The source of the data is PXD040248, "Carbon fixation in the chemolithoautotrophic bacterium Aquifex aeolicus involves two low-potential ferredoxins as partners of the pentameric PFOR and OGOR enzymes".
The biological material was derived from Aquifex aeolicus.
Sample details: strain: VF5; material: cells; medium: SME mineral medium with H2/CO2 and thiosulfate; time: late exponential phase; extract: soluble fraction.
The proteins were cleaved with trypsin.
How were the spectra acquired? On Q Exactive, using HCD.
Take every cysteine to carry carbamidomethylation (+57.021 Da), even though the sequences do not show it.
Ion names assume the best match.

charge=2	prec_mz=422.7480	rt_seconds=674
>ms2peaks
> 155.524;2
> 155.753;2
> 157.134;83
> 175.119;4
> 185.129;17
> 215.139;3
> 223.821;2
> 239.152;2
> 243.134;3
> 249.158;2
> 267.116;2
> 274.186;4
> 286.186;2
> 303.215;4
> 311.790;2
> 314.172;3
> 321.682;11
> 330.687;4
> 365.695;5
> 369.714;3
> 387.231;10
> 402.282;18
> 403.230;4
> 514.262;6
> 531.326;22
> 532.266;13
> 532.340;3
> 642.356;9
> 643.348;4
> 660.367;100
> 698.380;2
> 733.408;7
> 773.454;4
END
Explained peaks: {"y2 +RK": 303.215, "y3 +V": 402.282, "y4 +E": 531.326, "y5 +E": 660.367, "y5++": 330.687, "y6 +I": 773.454, "y6++": 387.231, "b2 +AI": 185.129, "b3 +E": 314.172, "b6 +EVR": 698.380, "y2-NH3": 286.186, "y5-H2O": 642.356, "y5-NH3": 643.348, "y5-H2O++": 321.682, "a2": 157.134, "internal-IE-CO": 215.139, "internal-IE": 243.134, "internal-EEVR": 514.262}
Sequences that fit:
1. AIEEVRK 99%
Formula: C36H65N11O12; Monoisotopic mass: 843.4814 Da; Precursor error: +0.0 ppm; Matched intensity: 85%; Bond coverage: 6 of 6; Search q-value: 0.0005; Protein: Glycogen phosphorylase (glgP, O66932); Protein's organism: Aquifex aeolicus